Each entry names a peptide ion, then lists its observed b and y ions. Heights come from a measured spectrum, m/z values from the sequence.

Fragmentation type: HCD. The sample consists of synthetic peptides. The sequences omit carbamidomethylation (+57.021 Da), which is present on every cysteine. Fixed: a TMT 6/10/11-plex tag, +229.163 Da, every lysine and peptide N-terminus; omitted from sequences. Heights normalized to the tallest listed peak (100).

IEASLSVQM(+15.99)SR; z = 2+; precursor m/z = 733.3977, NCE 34
175.119, 60 [y1]
262.151, 20 [y2]
343.254, 100 [b1]
472.297, 100 [b2]
543.334, 20 [b3]
630.366, 40 [b4]
743.450, 40 [b5]
830.482, 60 [b6]
929.551, 20 [b7]
1057.609, 20 [b8]

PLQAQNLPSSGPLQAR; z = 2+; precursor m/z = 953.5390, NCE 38
175.119, 54 [y1]
246.156, 13 [y2]
327.223, 8 [b1]
374.215, 10 [y3]
440.307, 80 [b2]
568.366, 100 [b3]
584.352, 15 [y5]
639.403, 43 [b4]
641.373, 21 [y6]
728.405, 12 [y7]
767.461, 37 [b5]
815.437, 8 [y8]
881.504, 73 [b6]
912.490, 84 [y9]
994.588, 49 [b7]
1025.574, 18 [y10]
1139.617, 19 [y11]
1178.673, 3 [b9]
1265.705, 3 [b10]
1267.675, 15 [y12]
1322.727, 5 [b11]
1338.712, 33 [y13]
1466.771, 15 [y14]
1579.855, 5 [y15]
1731.959, 4 [b15]

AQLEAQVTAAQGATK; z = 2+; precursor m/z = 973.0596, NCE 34
301.207, 36 [b1]
376.276, 100 [y1]
429.266, 60 [b2]
477.323, 45 [y2]
542.350, 51 [b3]
548.361, 24 [y3]
605.382, 65 [y4]
671.393, 90 [b4]
733.441, 38 [y5]
742.430, 33 [b5]
804.478, 60 [y6]
870.488, 87 [b6]
875.515, 53 [y7]
969.557, 65 [b7]
976.562, 88 [y8]
1070.604, 32 [b8]
1075.631, 53 [y9]

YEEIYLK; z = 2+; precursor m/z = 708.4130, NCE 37
376.276, 100 [y1]
393.234, 21 [b1]
489.360, 44 [y2]
522.276, 30 [b2]
651.319, 80 [b3]
652.423, 47 [y3]
764.403, 44 [b4]
765.507, 15 [y4]
894.550, 15 [y5]
927.466, 49 [b5]
1023.592, 20 [y6]
1040.550, 23 [b6]

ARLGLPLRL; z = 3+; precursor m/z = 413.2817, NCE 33
132.102, 9 [y1]
229.158, 35 [b2^2+]
249.674, 33 [y4^2+]
288.203, 5 [y2]
301.207, 5 [b1]
314.211, 10 [b4^2+]
370.753, 89 [b5^2+]
401.287, 10 [y3]
419.279, 26 [b6^2+]
475.821, 48 [b7^2+]
498.340, 100 [y4]
668.445, 22 [y6]
740.498, 5 [b5]
781.529, 8 [y7]

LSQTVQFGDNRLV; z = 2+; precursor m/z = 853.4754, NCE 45
231.170, 24 [y2]
343.254, 56 [b1]
387.271, 9 [y3]
430.286, 38 [b2]
501.314, 100 [y4]
558.345, 44 [b3]
659.393, 49 [b4]
673.363, 6 [y6]
758.461, 22 [b5]
820.431, 3 [y7]
886.520, 16 [b6]
948.490, 4 [y8]
1033.588, 2 [b7]
1047.558, 2 [y9]
1205.636, 3 [b9]
1319.679, 2 [b10]
1363.696, 3 [y12]

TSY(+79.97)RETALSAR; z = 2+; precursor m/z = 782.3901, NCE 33
175.119, 100 [y1]
246.156, 21 [y2]
331.218, 23 [b1]
333.188, 40 [y3]
418.250, 7 [b2]
446.272, 22 [y4]
517.309, 18 [y5]
616.300, 7 [b8^2+]
617.285, 6 [y10^2+]
618.357, 31 [y6]
659.816, 7 [b9^2+]
695.334, 28 [b10^2+]
747.400, 15 [y7]
817.381, 6 [b4]
946.423, 11 [b5]
1118.508, 10 [b7]
1231.592, 7 [b8]
1233.562, 10 [y10]
1389.661, 16 [b10]

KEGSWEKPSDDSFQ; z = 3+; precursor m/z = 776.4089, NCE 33
147.076, 91 [y1]
294.145, 32 [y2]
294.218, 9 [b1^2+]
358.739, 36 [b2^2+]
381.177, 2 [y3]
387.250, 11 [b3^2+]
430.766, 20 [b4^2+]
523.805, 18 [b5^2+]
587.428, 7 [b1]
588.327, 48 [b6^2+]
716.471, 7 [b2]
766.956, 100 [b7^2+]
773.492, 2 [b3]
795.316, 34 [y7]
858.998, 5 [b9^2+]
860.524, 5 [b4]
916.511, 14 [b10^2+]
974.025, 32 [b11^2+]
1017.541, 25 [b12^2+]
1046.604, 2 [b5]
1091.075, 20 [b13^2+]
1152.573, 7 [y8]
1175.646, 7 [b6]
1281.616, 2 [y9]

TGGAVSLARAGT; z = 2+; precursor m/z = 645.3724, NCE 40
120.066, 8 [y1]
177.087, 7 [y2]
331.218, 37 [b1]
388.239, 11 [b2]
404.225, 11 [y4]
445.261, 20 [b3]
475.262, 8 [y5]
516.298, 77 [b4]
521.814, 34 [b9^2+]
557.333, 4 [b10^2+]
585.843, 11 [b11^2+]
588.346, 9 [y6]
615.366, 69 [b5]
675.378, 17 [y7]
702.398, 100 [b6]
774.447, 9 [y8]
815.482, 32 [b7]
845.484, 5 [y9]
886.520, 23 [b8]
902.505, 9 [y10]
959.527, 43 [y11]

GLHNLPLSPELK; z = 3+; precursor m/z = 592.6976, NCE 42
269.171, 44 [b3^2+]
287.192, 5 [b1]
326.192, 100 [b4^2+]
358.231, 6 [y4^2+]
376.276, 28 [y1]
382.734, 19 [b5^2+]
400.276, 29 [b2]
431.261, 2 [b6^2+]
489.360, 29 [y2]
537.335, 33 [b3]
618.402, 14 [y3]
651.378, 36 [b4]
715.455, 36 [y4]
764.462, 11 [b5]
802.487, 16 [y5]
861.514, 1 [b6]
915.571, 4 [y6]
1012.624, 5 [y7]

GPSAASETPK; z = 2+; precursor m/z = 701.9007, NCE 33
287.192, 34 [b1]
376.276, 22 [y1]
471.276, 12 [b3]
473.328, 100 [y2]
542.314, 23 [b4]
558.809, 11 [y9^2+]
574.376, 38 [y3]
613.351, 23 [b5]
700.383, 10 [b6]
703.419, 9 [y4]
790.451, 21 [y5]
829.425, 40 [b7]
861.488, 23 [y6]
930.473, 46 [b8]
932.525, 8 [y7]
1019.557, 6 [y8]
1116.610, 21 [y9]

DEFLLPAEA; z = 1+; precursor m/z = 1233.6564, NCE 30
345.197, 4 [b1]
387.187, 4 [y4]
474.240, 8 [b2]
500.271, 2 [y5]
621.308, 20 [b3]
734.392, 64 [b4]
847.476, 100 [b5]
944.529, 2 [b6]
1015.566, 4 [b7]
1144.609, 5 [b8]

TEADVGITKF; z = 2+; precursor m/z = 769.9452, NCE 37
331.218, 14 [b1]
460.260, 28 [b2]
523.344, 19 [y2]
531.298, 12 [b3]
624.392, 32 [y3]
646.325, 100 [b4]
687.406, 15 [b9^2+]
737.476, 10 [y4]
745.393, 23 [b5]
794.497, 35 [y5]
802.414, 44 [b6]
893.566, 35 [y6]
915.498, 26 [b7]
1008.593, 12 [y7]
1016.546, 11 [b8]
1079.630, 13 [y8]
1208.672, 10 [y9]

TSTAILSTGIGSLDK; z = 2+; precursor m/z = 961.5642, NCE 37
331.218, 21 [b1]
376.276, 100 [y1]
418.250, 17 [b2]
491.303, 31 [y2]
519.298, 34 [b3]
590.335, 83 [b4]
604.387, 11 [y3]
691.419, 12 [y4]
702.419, 6 [y12^2+]
703.419, 80 [b5]
748.440, 39 [y5]
816.503, 47 [b6]
861.524, 9 [y6]
903.535, 19 [b7]
918.546, 27 [y7]
1004.583, 6 [b8]
1019.593, 19 [y8]
1061.604, 14 [b9]
1106.625, 39 [y9]
1174.688, 11 [b10]
1219.710, 30 [y10]
1231.710, 5 [b11]
1318.742, 4 [b12]
1332.794, 11 [y11]
1403.831, 8 [y12]
1431.826, 1 [b13]
1504.878, 3 [y13]
1546.853, 9 [b14]
1591.910, 6 [y14]